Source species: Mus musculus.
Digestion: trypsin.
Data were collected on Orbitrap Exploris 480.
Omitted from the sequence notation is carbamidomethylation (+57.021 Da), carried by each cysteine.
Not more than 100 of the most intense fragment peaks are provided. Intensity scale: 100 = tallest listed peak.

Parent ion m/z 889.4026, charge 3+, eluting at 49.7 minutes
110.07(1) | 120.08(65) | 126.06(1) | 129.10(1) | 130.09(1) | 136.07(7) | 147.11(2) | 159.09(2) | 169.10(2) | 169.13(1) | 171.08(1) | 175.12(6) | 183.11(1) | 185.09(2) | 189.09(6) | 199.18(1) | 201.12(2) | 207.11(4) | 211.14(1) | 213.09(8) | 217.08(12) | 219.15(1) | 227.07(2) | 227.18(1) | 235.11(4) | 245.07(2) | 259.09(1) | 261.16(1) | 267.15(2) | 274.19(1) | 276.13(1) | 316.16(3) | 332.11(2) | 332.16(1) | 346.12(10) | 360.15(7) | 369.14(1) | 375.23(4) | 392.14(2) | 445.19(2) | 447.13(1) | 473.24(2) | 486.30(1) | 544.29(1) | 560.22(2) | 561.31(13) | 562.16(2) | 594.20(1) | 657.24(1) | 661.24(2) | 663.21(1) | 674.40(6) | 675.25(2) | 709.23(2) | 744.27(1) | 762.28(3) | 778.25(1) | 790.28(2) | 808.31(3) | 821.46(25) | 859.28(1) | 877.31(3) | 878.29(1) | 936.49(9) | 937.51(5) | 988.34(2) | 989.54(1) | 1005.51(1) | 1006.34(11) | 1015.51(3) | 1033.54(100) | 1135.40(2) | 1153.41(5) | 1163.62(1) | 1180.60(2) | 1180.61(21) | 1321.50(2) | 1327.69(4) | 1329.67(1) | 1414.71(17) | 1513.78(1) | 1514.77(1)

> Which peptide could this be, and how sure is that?
SEEVDDSDEFVSFFPDFIWTVR [0.99]

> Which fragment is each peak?
175.12: y(1), 274.19: y(2), 375.23: y(3), 561.31: y(4), 674.40: y(5), 821.46: y(6), 936.49: y(7), 1033.54: y(8), 1180.61: y(9), 1327.69: y(10), 1414.71: y(11), 1513.78: y(12), 217.08: b(2), 346.12: b(3), 445.19: b(4), 560.22: b(5), 675.25: b(6), 762.28: b(7), 877.31: b(8), 1006.34: b(9), 1153.41: b(10), 544.29: y(4)-NH3, 657.24: b(6)-H2O, 744.27: b(7)-H2O, 859.28: b(8)-H2O, 988.34: b(9)-H2O, 1135.40: b(10)-H2O, 1321.50: b(12)-H2O, 189.09: a(2), 183.11: int TV-H2O, 185.09: int PD-CO, 201.12: int TV, 207.11: int SF-CO, 213.09: int PD, 235.11: int SF, 245.07: int DE, 259.09: int EE, 261.16: int FI, 332.11: int SDE, 360.15: int FPD, 392.14: int DEF, 447.13: int DSDE, 120.08: imm. F, 159.09: imm. W, 1514.77: y(12) iso1

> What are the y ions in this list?
y1, y2, y3, y4, y5, y6, y7, y8, y9, y10, y11 and y12.

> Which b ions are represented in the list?
b2, b3, b4, b5, b6, b7, b8, b9 and b10.